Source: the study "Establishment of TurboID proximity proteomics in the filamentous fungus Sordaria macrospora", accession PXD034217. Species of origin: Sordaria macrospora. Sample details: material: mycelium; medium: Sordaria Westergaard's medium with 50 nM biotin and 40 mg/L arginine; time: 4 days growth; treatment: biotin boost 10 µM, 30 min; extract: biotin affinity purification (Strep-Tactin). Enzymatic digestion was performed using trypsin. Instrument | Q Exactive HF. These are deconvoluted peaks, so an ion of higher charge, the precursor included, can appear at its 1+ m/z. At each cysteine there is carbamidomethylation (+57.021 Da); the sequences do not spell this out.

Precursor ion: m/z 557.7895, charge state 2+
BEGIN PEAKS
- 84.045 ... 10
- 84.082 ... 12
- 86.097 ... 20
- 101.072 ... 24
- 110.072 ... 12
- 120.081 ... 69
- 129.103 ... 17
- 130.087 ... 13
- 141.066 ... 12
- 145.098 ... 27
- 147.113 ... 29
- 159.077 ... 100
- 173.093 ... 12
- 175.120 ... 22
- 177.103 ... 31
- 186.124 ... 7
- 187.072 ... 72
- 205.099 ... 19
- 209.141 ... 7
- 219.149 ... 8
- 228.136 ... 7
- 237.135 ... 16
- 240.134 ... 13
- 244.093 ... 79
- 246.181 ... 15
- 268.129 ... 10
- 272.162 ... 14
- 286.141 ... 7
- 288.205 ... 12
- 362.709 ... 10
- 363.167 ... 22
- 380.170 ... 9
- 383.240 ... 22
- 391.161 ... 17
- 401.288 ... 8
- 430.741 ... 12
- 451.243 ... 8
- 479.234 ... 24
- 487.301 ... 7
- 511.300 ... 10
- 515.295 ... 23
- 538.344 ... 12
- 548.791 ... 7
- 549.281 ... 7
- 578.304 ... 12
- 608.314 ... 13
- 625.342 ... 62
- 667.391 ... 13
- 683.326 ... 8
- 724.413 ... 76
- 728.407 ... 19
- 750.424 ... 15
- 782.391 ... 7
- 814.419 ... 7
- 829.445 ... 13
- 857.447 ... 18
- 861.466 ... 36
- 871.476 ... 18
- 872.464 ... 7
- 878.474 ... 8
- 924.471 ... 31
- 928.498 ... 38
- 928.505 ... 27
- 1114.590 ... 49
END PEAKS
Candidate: DAGFVNQHVK, 90%
Modified residues: none | Molecular formula: C49H75N15O15 | Monoisotopic mass: 1113.5567 Da | Protein: Methyltransferase (SMACR_01942, A0A8S8ZGM6) | Protein's organism: Sordaria macrospora
Annotation: immonium Q-NH3 at 84.045, immonium K-NH3 at 84.082, immonium Q at 101.072, immonium H at 110.072, immonium F at 120.081, y1-H2O at 129.103, y1-NH3 at 130.087, y1 at 147.113, a2 at 159.077, int. GF-CO at 177.103, b2 at 187.072, int. GF at 205.099, int. HV-CO at 209.141, int. HV at 237.135, b3 at 244.093, y2 at 246.181, y6 2+ at 362.709, a4 at 363.167, int. NQH at 380.170, y3 at 383.240, b4 at 391.161, int. VNQH at 479.234, y4 at 511.300, y5-NH3 at 608.314, y5 at 625.342, y6 at 724.413, y7 at 871.476, y8 at 928.498